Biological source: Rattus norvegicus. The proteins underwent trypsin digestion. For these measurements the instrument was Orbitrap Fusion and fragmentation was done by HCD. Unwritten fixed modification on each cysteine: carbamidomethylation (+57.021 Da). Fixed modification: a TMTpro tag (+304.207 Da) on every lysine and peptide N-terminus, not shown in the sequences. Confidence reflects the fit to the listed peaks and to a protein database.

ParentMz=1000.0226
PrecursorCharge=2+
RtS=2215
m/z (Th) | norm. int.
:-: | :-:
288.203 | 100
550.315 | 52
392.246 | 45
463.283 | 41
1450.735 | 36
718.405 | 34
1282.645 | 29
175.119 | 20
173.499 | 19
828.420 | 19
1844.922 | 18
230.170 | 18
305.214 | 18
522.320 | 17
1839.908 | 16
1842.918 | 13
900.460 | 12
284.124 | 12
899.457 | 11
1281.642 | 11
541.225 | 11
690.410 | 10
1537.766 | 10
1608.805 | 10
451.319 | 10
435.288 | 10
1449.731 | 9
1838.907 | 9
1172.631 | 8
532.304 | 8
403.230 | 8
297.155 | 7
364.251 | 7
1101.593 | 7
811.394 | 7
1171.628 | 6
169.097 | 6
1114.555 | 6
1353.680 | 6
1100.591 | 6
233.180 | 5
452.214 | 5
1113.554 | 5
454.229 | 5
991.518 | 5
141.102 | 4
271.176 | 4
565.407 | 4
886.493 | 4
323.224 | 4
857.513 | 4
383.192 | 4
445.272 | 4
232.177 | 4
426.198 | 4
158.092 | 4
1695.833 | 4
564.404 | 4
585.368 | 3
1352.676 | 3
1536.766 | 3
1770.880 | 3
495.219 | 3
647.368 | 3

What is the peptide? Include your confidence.
SASPAPADVAPAQEDLR 0.99

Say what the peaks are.
y1 +R 175.119
y2 +L 288.203
y3 +D 403.230
y7 828.420
y8 +A 899.457
y10 +DV 1113.554
y12 +PA 1281.642
y13 +A 1352.676
y14 +P 1449.731
y15 +S 1536.766
b1 +S 392.246
b2 +A 463.283
b3 +S 550.315
b4 +P 647.368
b5 +A 718.405
b7 +PA 886.493
b9 +DV 1100.591
b10 +A 1171.628
y1-NH3 158.092
y2-NH3 271.176
y7-NH3 811.394
b2-H2O 445.272
b3-H2O 532.304
a1 364.251
a2 435.288
a3 522.320
a5 690.410
precursor-NH3++ 991.518
int PA-CO 141.102
int PA 169.097
int PAD 284.124
int PAQ 297.155
int PADV 383.192
int PAQE 426.198
int PAPAD 452.214
int PADVA 454.229
int PAQED 541.225
intact tag 305.214
y8 M+1 900.460
b9 M+1 1101.593
y10 M+1 1114.555
b10 M+1 1172.631

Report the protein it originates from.
Ras GTPase-activating protein-binding protein 1 (G3bp1, D3ZYS7), residues 229 to 245; the same sequence is also encoded elsewhere (other genes: 1).

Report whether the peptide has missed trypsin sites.
Zero.

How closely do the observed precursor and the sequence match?
Taking 1000.0244 as the calculated m/z, the error equals -1.8 ppm.

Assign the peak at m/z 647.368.
The peak at m/z 647.368 is b4: the first 4 residues (SASP), charge 1+.